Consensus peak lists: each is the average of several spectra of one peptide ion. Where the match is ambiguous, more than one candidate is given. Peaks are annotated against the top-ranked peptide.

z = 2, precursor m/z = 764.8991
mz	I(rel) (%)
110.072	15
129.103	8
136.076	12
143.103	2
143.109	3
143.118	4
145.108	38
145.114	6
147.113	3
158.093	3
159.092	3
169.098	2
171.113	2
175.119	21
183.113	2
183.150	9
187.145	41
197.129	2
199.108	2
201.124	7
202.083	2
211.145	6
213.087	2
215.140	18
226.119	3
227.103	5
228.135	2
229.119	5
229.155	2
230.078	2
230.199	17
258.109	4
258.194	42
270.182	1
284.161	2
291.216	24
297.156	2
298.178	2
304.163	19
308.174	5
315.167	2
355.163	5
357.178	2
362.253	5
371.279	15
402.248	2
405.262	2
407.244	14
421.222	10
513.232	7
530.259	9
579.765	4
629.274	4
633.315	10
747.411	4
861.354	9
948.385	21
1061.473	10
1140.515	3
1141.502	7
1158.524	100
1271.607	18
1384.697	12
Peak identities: y(1) +R = 175.119, y(2) +E = 304.163, y(4) +PE = 530.259, y(7) +GNC[Carbamidomethyl] = 861.354, y(8) +S = 948.385, y(9) +L = 1061.473, y(10) +P = 1158.524, y(10)++ = 579.765, y(11) +L = 1271.607, b(1) +[iTRAQ4plex]-L = 258.194, b(2) +L = 371.279, y(1)-NH3 = 158.093, y(4)-NH3 = 513.232, y(10)-H2O = 1140.515, y(10)-NH3 = 1141.502, a(1) = 230.199, int. LS-H2O = 183.113, int. LP-CO = 183.150, int. PE-CO = 199.108, int. LS = 201.124, int. LP = 211.145, int. PE = 227.103, int. PLS = 298.178, int. PLSGNC[Carbamidomethyl] = 629.274, whole tag = 145.108
Likeliest peptide: [iTRAQ4plex]-LLPLSGNC[Carbamidomethyl]PEER
ID confidence: near certain, 99%
Competing matches: -
Chemical formula: C62[13C]3H109N18[15N]O21S
Matched intensity: 61%
Order not fixed by the main ion series: G6-C8, P9-E10

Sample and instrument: In terms of species, the sample is from Plasmodium falciparum. These are HCD spectra.